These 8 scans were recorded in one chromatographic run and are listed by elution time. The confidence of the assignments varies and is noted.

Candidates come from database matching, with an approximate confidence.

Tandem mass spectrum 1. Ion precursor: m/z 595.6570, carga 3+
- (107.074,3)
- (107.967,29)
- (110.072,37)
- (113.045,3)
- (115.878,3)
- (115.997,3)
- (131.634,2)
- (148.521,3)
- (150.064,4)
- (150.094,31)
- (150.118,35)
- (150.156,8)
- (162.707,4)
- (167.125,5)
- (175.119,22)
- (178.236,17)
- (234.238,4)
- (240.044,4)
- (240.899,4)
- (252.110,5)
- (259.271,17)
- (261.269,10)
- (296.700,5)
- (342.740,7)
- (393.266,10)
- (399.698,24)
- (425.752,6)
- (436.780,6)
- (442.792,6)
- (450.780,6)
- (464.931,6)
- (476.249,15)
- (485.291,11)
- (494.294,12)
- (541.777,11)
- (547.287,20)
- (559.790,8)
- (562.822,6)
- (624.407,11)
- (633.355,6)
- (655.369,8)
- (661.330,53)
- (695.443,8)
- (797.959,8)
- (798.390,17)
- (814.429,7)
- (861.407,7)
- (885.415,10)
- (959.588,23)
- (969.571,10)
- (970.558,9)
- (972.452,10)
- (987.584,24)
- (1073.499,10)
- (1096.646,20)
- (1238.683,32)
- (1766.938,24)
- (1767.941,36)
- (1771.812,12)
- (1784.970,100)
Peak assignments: 175.119 -> y1+; 476.249 -> y4+; 547.287 -> y5+; 661.330 -> y6+; 798.390 -> y7+; 399.698 -> y7++; 885.415 -> y8+; 972.452 -> y9+; 1073.499 -> y10+; 450.780 -> b7++; 987.584 -> b8+; 494.294 -> b8++; 562.822 -> b9++; 1238.683 -> b10+; 655.369 -> b11++; 624.407 -> b4-NH3+; 695.443 -> b5-NH3+; 969.571 -> b8-H2O+; 970.558 -> b8-NH3+; 485.291 -> b8-H2O++; 959.588 -> a8+; 1784.970 -> precursor+; 252.110 -> int HN; 110.072 -> imm. H
Peptide: (tmt)-RALAATSSHNATAER
Estimated probability: 0.99
Modified residues: a TMT 6/10/11-plex tag on the N-terminus
Cleavages seen: 8 of 14
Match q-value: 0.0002
Organism: Bacillus subtilis

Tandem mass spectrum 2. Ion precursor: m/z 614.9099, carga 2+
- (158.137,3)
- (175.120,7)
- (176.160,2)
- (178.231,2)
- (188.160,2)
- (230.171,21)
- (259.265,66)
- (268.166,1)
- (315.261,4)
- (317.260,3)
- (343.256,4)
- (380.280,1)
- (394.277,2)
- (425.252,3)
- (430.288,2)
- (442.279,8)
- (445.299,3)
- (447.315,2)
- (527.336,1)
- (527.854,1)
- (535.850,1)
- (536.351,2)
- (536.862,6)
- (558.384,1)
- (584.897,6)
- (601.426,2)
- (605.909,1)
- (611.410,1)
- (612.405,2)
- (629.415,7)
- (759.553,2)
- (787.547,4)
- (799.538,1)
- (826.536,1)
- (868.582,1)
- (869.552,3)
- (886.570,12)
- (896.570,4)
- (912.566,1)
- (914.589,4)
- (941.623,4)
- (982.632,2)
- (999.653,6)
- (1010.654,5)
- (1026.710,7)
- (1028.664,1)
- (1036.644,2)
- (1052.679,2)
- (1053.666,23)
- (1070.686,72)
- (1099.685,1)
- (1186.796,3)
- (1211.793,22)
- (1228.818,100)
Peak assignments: 175.120 -> y1+; 442.279 -> y4+; 799.538 -> y5+; 886.570 -> y6+; 343.256 -> b1+; 430.288 -> b2+; 787.547 -> b3+; 941.623 -> b5+; 527.854 -> b6++; 425.252 -> y4-NH3+; 315.261 -> a1+; 759.553 -> a3+; 605.909 -> precursor-H2O++; 1228.818 -> precursor+; 230.171 -> whole tag
Peptide: (tmt)-ISK(tmt)PGLR
Estimated probability: 0.90
Modified residues: a TMT 6/10/11-plex tag on the N-terminus and a TMT 6/10/11-plex tag on K3
Cleavages seen: 5 of 6
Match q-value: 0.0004
Organism: Bacillus subtilis

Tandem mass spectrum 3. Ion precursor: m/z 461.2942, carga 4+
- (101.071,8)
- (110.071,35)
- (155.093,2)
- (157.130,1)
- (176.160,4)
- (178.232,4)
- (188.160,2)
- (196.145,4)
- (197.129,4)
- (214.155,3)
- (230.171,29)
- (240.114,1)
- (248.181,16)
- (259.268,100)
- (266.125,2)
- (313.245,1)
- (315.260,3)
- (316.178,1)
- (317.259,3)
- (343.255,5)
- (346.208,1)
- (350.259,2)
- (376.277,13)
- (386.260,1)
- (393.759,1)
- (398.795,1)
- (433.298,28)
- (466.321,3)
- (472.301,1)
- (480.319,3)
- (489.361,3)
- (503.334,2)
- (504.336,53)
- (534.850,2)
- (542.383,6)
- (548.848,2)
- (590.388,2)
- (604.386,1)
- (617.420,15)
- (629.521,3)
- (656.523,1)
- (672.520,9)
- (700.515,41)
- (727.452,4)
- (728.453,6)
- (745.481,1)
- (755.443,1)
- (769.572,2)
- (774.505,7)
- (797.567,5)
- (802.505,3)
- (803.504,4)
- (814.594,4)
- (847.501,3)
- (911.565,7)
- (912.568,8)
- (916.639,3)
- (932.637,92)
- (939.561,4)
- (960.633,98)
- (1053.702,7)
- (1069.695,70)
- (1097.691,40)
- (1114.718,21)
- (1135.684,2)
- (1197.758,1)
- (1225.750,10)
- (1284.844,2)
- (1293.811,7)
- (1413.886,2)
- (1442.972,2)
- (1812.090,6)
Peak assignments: 376.277 -> y1+; 433.298 -> y2+; 504.336 -> y3+; 617.420 -> y4+; 745.481 -> y5+; 343.255 -> b1+; 700.515 -> b2+; 797.567 -> b3+; 960.633 -> b4+; 1097.691 -> b5+; 1225.750 -> b6+; 728.453 -> y5-NH3+; 472.301 -> b4-NH3++; 315.260 -> a1+; 672.520 -> a2+; 769.572 -> a3+; 932.637 -> a4+; 1069.695 -> a5+; 1197.758 -> a6+; 266.125 -> int HQ; 755.443 -> int K(tmt)PYH; 101.071 -> imm. Q; 110.071 -> imm. H; 230.171 -> whole tag
Peptide: (tmt)-IK(tmt)PYHQIAGK(tmt)
Estimated probability: 0.99
Modified residues: a TMT 6/10/11-plex tag on the N-terminus, a TMT 6/10/11-plex tag on K2 and a TMT 6/10/11-plex tag on K10
Cleavages seen: 9 of 9
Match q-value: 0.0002
Organism: Bacillus subtilis

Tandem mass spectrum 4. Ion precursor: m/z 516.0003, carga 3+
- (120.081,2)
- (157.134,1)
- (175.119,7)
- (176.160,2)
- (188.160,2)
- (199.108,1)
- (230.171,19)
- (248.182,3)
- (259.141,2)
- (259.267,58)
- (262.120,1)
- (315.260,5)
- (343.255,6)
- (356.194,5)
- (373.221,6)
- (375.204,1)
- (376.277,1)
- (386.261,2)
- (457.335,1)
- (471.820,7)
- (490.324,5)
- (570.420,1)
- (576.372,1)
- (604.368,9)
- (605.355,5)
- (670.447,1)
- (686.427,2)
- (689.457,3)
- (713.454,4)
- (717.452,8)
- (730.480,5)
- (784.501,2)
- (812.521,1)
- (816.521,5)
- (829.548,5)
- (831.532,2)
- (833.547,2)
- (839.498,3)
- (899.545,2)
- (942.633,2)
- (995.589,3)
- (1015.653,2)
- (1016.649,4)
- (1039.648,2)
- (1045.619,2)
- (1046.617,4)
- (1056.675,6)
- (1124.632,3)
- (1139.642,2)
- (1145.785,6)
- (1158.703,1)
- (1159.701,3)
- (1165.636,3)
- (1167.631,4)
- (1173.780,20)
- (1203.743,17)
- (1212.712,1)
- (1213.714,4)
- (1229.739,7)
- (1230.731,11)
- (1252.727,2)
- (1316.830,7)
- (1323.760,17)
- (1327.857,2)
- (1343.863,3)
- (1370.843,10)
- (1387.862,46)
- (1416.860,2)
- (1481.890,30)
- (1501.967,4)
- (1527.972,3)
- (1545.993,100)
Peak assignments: 175.119 -> y1+; 373.221 -> y3+; 730.480 -> y4+; 829.548 -> y5+; 942.633 -> y6+; 471.820 -> y6++; 1056.675 -> y7+; 1203.743 -> y8+; 343.255 -> b1+; 490.324 -> b2+; 604.368 -> b3+; 717.452 -> b4+; 816.521 -> b5+; 1173.780 -> b6+; 259.141 -> y2-NH3+; 356.194 -> y3-NH3+; 713.454 -> y4-NH3+; 812.521 -> y5-NH3+; 1039.648 -> y7-NH3+; 315.260 -> a1+; 576.372 -> a3+; 689.457 -> a4+; 1145.785 -> a6+; 1545.993 -> precursor+; 375.204 -> int FNL; 570.420 -> int LVK(tmt); 120.081 -> imm. F; 230.171 -> whole tag
Peptide: (tmt)-LFNLVK(tmt)PTR
Estimated probability: 0.99
Modified residues: a TMT 6/10/11-plex tag on the N-terminus and a TMT 6/10/11-plex tag on K6
Cleavages seen: 7 of 8
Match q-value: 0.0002
Organism: Bacillus subtilis

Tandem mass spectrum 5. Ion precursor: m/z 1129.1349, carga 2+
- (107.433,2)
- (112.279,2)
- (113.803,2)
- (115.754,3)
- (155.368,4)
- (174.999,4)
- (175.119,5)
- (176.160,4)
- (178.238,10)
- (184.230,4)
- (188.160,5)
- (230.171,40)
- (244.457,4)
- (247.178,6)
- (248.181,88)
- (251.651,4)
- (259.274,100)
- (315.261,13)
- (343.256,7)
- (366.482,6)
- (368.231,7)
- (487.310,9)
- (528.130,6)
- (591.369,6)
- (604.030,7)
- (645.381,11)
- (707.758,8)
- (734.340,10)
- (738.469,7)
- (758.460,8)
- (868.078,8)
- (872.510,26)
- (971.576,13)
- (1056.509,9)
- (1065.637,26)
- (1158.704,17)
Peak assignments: 175.119 -> y1+; 343.256 -> b1+; 487.310 -> b3+; 645.381 -> b5+; 758.460 -> b6+; 872.510 -> b7+; 971.576 -> b8+; 368.231 -> y3-NH3+; 315.261 -> a1+; 230.171 -> whole tag
Peptide: (tmt)-IGSASLNVPAM(ox)VM(ox)NLLPLR
Estimated probability: 0.65
Runners-up: (tmt)-IGSASLNVP(ox)AM(ox)VMNLLPLR, probability 0.20
Same sequence; the site is what is uncertain.
Organism: Bacillus subtilis

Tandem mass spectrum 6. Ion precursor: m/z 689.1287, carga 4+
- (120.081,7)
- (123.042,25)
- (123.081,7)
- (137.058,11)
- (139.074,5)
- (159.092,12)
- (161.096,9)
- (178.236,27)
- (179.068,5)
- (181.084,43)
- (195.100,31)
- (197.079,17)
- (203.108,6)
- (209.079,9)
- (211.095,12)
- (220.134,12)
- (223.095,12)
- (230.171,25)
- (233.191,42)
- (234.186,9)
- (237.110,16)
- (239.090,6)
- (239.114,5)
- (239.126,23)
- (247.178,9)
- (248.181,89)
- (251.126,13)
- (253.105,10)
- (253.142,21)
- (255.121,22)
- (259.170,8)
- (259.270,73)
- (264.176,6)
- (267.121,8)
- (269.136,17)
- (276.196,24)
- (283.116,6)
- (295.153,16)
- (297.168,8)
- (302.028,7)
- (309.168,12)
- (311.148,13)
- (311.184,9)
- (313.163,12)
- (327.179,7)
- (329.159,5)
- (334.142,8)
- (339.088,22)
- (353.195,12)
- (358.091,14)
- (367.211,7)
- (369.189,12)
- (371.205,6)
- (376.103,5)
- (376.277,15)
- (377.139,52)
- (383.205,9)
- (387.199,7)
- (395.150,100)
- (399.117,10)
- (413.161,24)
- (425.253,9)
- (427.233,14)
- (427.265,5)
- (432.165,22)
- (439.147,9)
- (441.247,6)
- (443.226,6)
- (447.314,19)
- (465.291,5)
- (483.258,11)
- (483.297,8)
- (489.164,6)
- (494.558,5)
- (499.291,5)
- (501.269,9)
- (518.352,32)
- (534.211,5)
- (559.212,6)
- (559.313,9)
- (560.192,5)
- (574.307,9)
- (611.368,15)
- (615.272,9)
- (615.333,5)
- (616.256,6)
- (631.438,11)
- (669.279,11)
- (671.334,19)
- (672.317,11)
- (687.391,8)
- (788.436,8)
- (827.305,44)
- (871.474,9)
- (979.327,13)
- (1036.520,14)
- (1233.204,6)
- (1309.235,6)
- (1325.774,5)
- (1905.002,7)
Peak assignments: 376.277 -> y1+; 447.314 -> y2+; 518.352 -> y3+; 631.438 -> y4+; 574.307 -> b3+; 687.391 -> b4+; 788.436 -> b5+; 1036.520 -> b7+; 871.474 -> b6-H2O+; 120.081 -> imm. F; 159.092 -> imm. W; 230.171 -> whole tag
Peptide: (tmt)-EQSITTM(ox)WLTSPLFNQLAAK(tmt)
Estimated probability: 0.90
Modified residues: a TMT 6/10/11-plex tag on the N-terminus, oxidation on M7 and a TMT 6/10/11-plex tag on K20
Cleavages seen: 8 of 19
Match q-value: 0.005
Organism: Bacillus subtilis

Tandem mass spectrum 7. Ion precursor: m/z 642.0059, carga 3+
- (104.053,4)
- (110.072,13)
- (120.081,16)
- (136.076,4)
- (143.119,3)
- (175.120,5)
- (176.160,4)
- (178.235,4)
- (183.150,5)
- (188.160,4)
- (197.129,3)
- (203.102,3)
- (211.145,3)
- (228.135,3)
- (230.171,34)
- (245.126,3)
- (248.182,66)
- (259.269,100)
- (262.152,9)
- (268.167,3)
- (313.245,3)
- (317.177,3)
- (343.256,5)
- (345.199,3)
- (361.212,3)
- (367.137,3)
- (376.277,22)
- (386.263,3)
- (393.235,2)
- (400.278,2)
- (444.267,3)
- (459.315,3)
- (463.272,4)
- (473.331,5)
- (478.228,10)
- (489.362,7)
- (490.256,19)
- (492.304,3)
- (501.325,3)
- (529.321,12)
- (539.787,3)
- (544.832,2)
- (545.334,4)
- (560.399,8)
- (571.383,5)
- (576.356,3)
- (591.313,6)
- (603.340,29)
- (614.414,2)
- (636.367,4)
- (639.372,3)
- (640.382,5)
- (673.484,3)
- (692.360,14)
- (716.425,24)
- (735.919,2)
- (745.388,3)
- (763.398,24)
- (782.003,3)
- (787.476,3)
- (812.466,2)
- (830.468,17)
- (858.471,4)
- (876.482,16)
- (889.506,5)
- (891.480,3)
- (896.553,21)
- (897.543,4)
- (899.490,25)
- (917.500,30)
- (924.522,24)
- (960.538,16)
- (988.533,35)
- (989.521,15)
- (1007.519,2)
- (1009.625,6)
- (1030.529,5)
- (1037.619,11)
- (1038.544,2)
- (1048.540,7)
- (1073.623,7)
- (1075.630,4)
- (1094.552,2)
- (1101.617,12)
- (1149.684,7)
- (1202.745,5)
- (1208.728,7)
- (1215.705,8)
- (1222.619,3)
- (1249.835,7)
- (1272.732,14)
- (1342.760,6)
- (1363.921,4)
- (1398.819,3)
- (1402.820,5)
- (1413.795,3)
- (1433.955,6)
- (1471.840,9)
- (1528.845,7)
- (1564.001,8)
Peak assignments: 175.120 -> y1+; 262.152 -> y2+; 478.228 -> y4+; 591.313 -> y5+; 692.360 -> y6+; 763.398 -> y7+; 876.482 -> y8+; 1007.519 -> y9+; 1094.552 -> y10+; 361.212 -> b1+; 490.256 -> b2+; 603.340 -> b3+; 716.425 -> b4+; 830.468 -> b5+; 917.500 -> b6+; 1048.540 -> b7+; 245.126 -> y2-NH3+; 745.388 -> y7-H2O+; 858.471 -> y8-H2O+; 989.521 -> y9-H2O+; 899.490 -> b6-H2O+; 1030.529 -> b7-H2O+; 889.506 -> a6+; 104.053 -> imm. M; 230.171 -> whole tag
Peptide: (tmt)-MEILNSMLATLSESR
Estimated probability: 0.99
Modified residues: a TMT 6/10/11-plex tag on the N-terminus
Cleavages seen: 13 of 14
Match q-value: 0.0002
Organism: Bacillus subtilis

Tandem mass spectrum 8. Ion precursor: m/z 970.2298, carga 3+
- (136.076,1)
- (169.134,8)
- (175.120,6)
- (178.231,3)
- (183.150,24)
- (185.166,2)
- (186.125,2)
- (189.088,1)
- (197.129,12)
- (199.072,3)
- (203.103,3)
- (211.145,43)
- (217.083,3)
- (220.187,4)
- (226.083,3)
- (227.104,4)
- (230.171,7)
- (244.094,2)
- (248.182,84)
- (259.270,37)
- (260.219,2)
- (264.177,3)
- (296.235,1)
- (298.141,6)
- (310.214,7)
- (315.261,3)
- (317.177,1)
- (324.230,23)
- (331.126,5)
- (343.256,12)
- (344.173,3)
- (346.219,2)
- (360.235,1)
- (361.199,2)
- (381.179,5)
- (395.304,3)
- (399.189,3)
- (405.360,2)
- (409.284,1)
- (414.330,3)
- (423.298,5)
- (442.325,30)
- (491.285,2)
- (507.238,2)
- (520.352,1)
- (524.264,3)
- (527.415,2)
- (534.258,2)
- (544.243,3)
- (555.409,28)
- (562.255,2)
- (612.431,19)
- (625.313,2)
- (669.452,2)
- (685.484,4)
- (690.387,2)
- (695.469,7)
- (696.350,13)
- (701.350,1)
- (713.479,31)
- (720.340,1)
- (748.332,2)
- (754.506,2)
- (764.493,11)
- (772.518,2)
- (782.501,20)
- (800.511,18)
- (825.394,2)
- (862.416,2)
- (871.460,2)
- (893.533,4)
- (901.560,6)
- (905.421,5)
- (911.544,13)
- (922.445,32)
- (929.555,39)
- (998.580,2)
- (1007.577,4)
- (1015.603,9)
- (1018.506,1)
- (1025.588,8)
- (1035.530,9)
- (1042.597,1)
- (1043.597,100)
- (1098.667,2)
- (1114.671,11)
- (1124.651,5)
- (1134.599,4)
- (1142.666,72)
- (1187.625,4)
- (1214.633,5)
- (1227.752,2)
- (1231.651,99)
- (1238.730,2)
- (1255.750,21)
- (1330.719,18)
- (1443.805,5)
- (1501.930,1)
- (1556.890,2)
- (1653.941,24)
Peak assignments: 175.120 -> y1+; 361.199 -> y2+; 524.264 -> y3+; 625.313 -> y4+; 696.350 -> y5+; 825.394 -> y6+; 922.445 -> y7+; 1035.530 -> y8+; 1134.599 -> y9+; 1231.651 -> y10+; 1330.719 -> y11+; 1443.805 -> y12+; 1556.890 -> y13+; 1653.941 -> y14+; 343.256 -> b1+; 442.325 -> b2+; 555.409 -> b3+; 612.431 -> b4+; 713.479 -> b5+; 800.511 -> b6+; 929.555 -> b7+; 1043.597 -> b8+; 1142.666 -> b9+; 1255.750 -> b10+; 344.173 -> y2-NH3+; 507.238 -> y3-NH3+; 905.421 -> y7-NH3+; 1018.506 -> y8-NH3+; 1214.633 -> y10-NH3+; 695.469 -> b5-H2O+; 782.501 -> b6-H2O+; 911.544 -> b7-H2O+; 1025.588 -> b8-H2O+; 1124.651 -> b9-H2O+; 1238.730 -> b10-NH3+; 315.261 -> a1+; 414.330 -> a2+; 527.415 -> a3+; 685.484 -> a5+; 772.518 -> a6+; 901.560 -> a7+; 1015.603 -> a8+; 1114.671 -> a9+; 1227.752 -> a10+; 169.134 -> int VP-CO; 183.150 -> int IP-CO; 189.088 -> int TS; 197.129 -> int VP; 199.072 -> int SE-H2O; 211.145 -> int IP; 217.083 -> int SE; 226.083 -> int EN-H2O; 227.104 -> int PE; 244.094 -> int EN; 298.141 -> int PEA; 310.214 -> int VIP; 324.230 -> int IPL; 331.126 -> int SEN; 399.189 -> int PEAT; 409.284 -> int IVPV; 423.298 -> int VIPL; 520.352 -> int PLIVP; 562.255 -> int PEATY; 748.332 -> int PEATYW; 136.076 -> imm. Y; 230.171 -> whole tag
Peptide: (tmt)-LVIGTSENVIPLIVPVLPEATYWR
Estimated probability: 0.99
Modified residues: a TMT 6/10/11-plex tag on the N-terminus
Cleavages seen: 23 of 23
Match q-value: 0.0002
Organism: Bacillus subtilis

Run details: Biological source: Bacillus subtilis PY79. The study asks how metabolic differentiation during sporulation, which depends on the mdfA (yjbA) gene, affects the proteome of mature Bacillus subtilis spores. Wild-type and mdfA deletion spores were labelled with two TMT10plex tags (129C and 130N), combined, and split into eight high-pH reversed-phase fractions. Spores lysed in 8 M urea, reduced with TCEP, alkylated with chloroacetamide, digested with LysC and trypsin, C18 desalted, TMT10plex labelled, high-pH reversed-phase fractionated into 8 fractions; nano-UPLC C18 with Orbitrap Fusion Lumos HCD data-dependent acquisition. Experimental condition: strain: PY79; material: mature spores; extract: high pH reversed-phase peptide fraction; fraction: 8. The peptides result from digestion with trypsin.